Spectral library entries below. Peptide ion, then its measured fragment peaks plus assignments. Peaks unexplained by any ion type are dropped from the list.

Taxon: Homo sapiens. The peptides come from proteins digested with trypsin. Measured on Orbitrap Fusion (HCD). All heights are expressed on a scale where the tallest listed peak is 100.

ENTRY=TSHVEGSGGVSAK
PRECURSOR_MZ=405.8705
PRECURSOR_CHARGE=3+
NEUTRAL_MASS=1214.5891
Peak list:
129.102: 54 (y1-H2O+) / 130.086: 27 (y1-NH3+) / 147.112: 44 (y1+) / 189.087: 7 (b2+) / 201.123: 7 (y2-NH3+) / 202.628: 7 (y4++) / 218.149: 12 (y2+) / 225.097: 26 (SH internal) / 237.133: 9 (HV internal) / 277.631: 8 (b5++)
303.165: 7 (y7++) / 305.181: 100 (y3+) / 308.134: 11 (b3-H2O+) / 324.166: 13 (SHV internal) / 326.144: 37 (b3+) / 397.218: 8 (a4+) / 399.865: 9 (precursor-H2O+++) / 404.249: 22 (y4+) / 425.212: 9 (b4+) / 461.269: 48 (y5+)
518.292: 80 (y6+) / 605.325: 8 (y7+) / 611.278: 12 (b6+) / 662.345: 9 (y8+)
Conf.: 99%